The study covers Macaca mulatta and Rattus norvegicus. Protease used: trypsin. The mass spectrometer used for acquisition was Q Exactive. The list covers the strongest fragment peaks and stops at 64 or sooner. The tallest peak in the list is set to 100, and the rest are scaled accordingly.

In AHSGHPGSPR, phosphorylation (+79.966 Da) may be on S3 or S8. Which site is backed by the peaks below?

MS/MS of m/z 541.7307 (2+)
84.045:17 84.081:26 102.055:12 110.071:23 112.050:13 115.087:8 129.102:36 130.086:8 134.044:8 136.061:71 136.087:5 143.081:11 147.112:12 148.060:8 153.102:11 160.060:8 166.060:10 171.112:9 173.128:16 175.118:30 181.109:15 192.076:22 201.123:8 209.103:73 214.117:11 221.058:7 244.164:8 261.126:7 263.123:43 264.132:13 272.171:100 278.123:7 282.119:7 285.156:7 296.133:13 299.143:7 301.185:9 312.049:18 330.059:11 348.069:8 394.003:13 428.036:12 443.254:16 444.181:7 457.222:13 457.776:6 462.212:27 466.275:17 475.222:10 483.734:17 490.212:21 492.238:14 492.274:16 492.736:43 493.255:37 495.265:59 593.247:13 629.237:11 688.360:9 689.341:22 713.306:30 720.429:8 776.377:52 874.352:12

For b3+ at 296.133, b5+ at 490.212 and y5+ at 593.247, S8 gives a match and placement on S3 gives none. It is on S8, making the peptide AHSGHPGS[+79.9663]PR.

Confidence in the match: very strong
Fragment annotation: 175.12 is y1+ +R; 272.17 is y2+ +P; 593.25 is y5+ +PGS[+79.9663]; 874.35 is y8+ +SGH; 209.10 is b2+ +AH; 296.13 is b3+ +S; 490.21 is b5+ +GH; 495.27 is y5-H3PO4+; 689.34 is y7-H3PO4+; 776.38 is y8-H3PO4+; 457.22 is y9-H3PO4++; 278.12 is b3-H2O+; 713.31 is b8-H3PO4+; 181.11 is a2+; 492.74 is precursor-H3PO4++; 282.12 is int(HSG); 110.07 is imm(H)